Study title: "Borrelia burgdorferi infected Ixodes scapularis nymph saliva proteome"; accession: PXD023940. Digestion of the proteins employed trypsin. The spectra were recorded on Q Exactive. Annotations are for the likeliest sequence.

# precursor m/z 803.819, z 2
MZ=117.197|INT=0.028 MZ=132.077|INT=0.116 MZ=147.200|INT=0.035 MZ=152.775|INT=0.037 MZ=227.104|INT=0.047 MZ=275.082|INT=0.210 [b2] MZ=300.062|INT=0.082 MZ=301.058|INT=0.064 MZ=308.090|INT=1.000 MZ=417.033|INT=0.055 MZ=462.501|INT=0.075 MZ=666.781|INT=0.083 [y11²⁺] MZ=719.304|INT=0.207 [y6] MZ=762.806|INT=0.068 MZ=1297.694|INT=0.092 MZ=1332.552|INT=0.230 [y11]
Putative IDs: {"NC(+57.02)PEVQC(+57.02)PADC(+57.02)EK": "60%", "another sequence or form": "40%"}
Neutral mass: 1605.623 Da